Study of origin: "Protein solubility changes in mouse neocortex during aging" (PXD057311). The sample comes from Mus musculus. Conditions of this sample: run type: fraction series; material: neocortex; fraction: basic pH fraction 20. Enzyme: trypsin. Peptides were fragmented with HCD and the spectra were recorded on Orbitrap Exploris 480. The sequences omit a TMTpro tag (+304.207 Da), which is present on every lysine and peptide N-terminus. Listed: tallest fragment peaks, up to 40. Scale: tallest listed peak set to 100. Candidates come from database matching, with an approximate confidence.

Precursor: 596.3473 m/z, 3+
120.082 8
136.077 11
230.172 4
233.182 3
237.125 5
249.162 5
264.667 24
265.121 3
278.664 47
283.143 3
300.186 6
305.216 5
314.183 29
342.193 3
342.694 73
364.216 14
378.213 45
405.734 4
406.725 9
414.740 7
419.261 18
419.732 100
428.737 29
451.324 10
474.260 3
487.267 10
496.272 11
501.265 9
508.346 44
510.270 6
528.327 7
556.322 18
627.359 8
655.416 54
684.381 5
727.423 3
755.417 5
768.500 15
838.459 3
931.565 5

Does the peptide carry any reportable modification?
No, nothing to report.

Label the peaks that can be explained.
451.324 = y1 +K, 508.346 = y2 +G, 655.416 = y3 +F, 768.500 = y4 +I, 931.565 = y5 +Y, 419.261 = b2 +GG, 556.322 = b3 +H, 278.664 = b3²⁺, 627.359 = b4 +A, 314.183 = b4²⁺, 684.381 = b5 +G, 342.694 = b5²⁺, 755.417 = b6 +A, 378.213 = b6²⁺, 428.737 = b7²⁺ +T, 510.270 = b8²⁺ +Y, 838.459 = b7-H2O, 419.732 = b7-H2O²⁺, 501.265 = b8-H2O²⁺, 528.327 = a3, 727.423 = a6, 237.125 = internal TY-CO, 265.121 = internal TY, 120.082 = F immonium, 136.077 = Y immonium, 305.216 = tag ion

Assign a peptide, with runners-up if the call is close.
GGHAGATYIFGK
Conf.: almost certain